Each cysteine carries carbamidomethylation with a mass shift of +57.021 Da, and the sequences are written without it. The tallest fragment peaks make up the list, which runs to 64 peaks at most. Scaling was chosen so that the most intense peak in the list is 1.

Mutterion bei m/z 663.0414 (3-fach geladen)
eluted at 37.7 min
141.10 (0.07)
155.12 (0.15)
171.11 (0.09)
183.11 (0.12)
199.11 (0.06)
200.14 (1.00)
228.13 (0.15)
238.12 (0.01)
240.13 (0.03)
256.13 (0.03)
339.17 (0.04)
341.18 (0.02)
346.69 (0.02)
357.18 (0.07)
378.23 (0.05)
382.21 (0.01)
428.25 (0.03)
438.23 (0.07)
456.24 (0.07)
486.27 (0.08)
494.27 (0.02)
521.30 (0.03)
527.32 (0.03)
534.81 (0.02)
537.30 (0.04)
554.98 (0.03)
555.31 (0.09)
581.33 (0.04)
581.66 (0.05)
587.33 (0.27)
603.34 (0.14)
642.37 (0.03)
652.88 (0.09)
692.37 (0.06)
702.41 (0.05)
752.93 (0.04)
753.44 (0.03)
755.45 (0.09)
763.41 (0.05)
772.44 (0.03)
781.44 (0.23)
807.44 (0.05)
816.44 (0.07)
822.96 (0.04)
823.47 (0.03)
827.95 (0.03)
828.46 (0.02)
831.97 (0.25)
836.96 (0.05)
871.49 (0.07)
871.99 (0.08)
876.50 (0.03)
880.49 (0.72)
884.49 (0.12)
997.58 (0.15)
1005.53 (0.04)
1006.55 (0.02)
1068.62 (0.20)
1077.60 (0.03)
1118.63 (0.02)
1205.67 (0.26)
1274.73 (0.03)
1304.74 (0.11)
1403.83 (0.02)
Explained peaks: int. PT-28 at 171.11, int. PT at 199.11, a2 at 200.14, b2 at 228.13, int. PTG-18 at 238.12, int. PTG at 256.13, int. PTGT at 357.18, y8^2 at 378.23, int. PTGTV at 456.24, y6 at 486.27, y11^2 at 534.81, y17^3 at 554.98, int. PTGTVV at 555.31, y18^3 at 587.33, y12^2 at 603.34, y7 at 642.37, y13^2 at 652.88, y14^2 at 702.41, y15^2 at 752.93, y8 at 755.45, y16-18^2 at 772.44, y16^2 at 781.44, y17-18^2 at 822.96, b16^2 at 828.46, y17^2 at 831.97, y18-18^2 at 871.49, y18-17^2 at 871.99, y18^2 at 880.49, y9 at 884.49, y10 at 997.58, y11 at 1068.62, y12 at 1205.67, y13 at 1304.74
Interpretation: NIPTGTVVHAIELRPGGGAK - confident
Modifications: none | Theoretical neutral mass: 1986.1011 Da | Error: +0.7 ppm | Bonds covered: 14 of 19 | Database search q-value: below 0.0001 | From protein: Large ribosomal subunit protein uL2 (rplB, Q0RRR8) | Location: 134-153 | Species: Frankia alni | Neutral mass: 1986.102 Da | Residues the ladder does not order: N1-I2, P15-G16, G17-K20

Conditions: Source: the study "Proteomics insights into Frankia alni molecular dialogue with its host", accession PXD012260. The sample was taken from Frankia alni ACN14a. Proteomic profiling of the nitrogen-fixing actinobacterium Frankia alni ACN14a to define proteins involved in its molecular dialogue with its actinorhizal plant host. Proteolysis: trypsin. The measurements were made on Q Exactive.